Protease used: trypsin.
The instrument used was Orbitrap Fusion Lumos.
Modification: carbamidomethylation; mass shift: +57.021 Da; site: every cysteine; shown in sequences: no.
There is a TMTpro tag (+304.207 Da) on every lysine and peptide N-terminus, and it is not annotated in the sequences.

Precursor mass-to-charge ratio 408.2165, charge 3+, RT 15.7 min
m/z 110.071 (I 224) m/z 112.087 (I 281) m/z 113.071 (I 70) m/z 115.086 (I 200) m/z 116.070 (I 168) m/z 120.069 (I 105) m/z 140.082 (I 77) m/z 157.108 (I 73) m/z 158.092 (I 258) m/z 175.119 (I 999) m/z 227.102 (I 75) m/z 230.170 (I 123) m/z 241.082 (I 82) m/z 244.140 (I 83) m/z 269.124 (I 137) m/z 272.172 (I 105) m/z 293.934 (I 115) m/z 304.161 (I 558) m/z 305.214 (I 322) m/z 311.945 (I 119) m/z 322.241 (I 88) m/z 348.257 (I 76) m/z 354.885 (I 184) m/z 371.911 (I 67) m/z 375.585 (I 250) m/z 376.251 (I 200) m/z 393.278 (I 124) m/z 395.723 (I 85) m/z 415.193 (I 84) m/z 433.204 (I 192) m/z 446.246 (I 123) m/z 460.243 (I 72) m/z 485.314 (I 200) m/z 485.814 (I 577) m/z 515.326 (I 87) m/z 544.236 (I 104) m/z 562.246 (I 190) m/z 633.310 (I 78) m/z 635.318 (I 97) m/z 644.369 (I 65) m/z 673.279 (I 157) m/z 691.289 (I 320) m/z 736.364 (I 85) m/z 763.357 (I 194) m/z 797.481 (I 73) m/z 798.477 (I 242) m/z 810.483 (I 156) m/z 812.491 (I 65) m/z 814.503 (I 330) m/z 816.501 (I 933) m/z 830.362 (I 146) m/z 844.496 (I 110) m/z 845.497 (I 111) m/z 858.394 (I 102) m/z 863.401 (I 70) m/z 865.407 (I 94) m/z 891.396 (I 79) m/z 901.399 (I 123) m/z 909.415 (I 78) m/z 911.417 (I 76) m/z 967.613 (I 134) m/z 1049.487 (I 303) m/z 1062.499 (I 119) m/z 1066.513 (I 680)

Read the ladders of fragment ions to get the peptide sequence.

The precursor appears at m/z 408.2165 with charge 3+; its neutral mass is 1221.628 Da.

Reading from the C-terminal end, the y series starts at water plus a proton (19.018):
y1 175.119: +156.101 = R
y2 304.161: +129.042 = E
y3 433.204: +129.043 = E
y4 562.246: +129.042 = E
y5 691.289: +129.043 = E
Last y ion to MH+: 531.35 = perhaps A + R, or L/I + N, or Q + V, after taking off the terminal +304.21 (order unknown)

Result: <531.35>EEEER, incomplete where a mass is shown.

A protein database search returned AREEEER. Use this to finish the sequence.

The gap of 531.35 is [+304.2071]-AR, calculated 531.345.
Total: 1221.627 Da calculated, 1221.628 Da from the precursor.

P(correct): 99%
Matched peaks:
175.119: y1
304.161: y2
433.204: y3
562.246: y4
691.289: y5
376.251: b1
395.723: b4²⁺
460.243: b5²⁺
157.108: y1-H2O
158.092: y1-NH3
415.193: y3-H2O
544.236: y4-H2O
673.279: y5-H2O
830.362: y6-NH3
515.326: b2-NH3
644.369: b3-NH3
348.257: a1
112.087: R-NH3 immonium
305.214: whole tag